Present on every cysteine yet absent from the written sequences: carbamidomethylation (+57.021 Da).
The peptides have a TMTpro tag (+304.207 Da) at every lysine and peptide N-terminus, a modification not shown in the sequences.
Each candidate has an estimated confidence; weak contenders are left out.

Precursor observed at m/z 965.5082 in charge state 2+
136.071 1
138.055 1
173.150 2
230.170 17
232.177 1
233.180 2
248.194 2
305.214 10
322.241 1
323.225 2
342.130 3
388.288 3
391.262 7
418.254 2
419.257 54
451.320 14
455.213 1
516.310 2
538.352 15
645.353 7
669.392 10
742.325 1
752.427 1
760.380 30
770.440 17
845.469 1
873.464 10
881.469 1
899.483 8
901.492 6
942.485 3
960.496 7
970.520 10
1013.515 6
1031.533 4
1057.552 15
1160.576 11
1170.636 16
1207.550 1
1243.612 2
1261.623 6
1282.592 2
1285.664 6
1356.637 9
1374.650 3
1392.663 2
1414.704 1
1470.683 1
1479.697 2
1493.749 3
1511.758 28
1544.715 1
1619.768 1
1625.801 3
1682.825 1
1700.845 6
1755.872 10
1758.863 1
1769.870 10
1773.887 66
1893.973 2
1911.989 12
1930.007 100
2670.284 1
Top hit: NPEDLSAETMSK
Certainty: almost certain
Other possibilities: n/a
Elemental formula: C69[13C]14H138N16[15N]4O29S
Theoretical neutral mass: 1929.0010 Da
Matched intensity: 71%
Cleavages seen: 11 of 11
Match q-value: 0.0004
Observed mass: 1929.002 Da
Residues the ladder does not order: none
Labelled peaks:
ion	m/z
y1 +K	451.320
y2 +S	538.352
y3 +M	669.392
y4 +T	770.440
y5 +E	899.483
y6 +A	970.520
y7 +S	1057.552
y8 +L	1170.636
y9 +D	1285.664
y10 +E	1414.704
y11 +P	1511.758
b1 +N	419.257
b2 +P	516.310
b3 +E	645.353
b4 +D	760.380
b5 +L	873.464
b6 +S	960.496
b7 +A	1031.533
b8 +E	1160.576
b9 +T	1261.623
b10 +M	1392.663
b11 +S	1479.697
y4-H2O	752.427
y5-H2O	881.469
y11-H2O	1493.749
b6-H2O	942.485
b7-H2O	1013.515
b9-H2O	1243.612
b10-H2O	1374.650
a1	391.262
a5	845.469
prec	1930.007
internal-PED	342.130
internal-PEDL	455.213
cleaved tag	305.214

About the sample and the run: Sample origin: Python bivittatus. Sample conditions: material: heart ventricle tissue; mixed: pooled feeding timepoints (TMT multiplex). The sample was digested using trypsin. Data acquired on Q Exactive HF-X. The software merged each recognised isotope cluster into one peak at charge 1.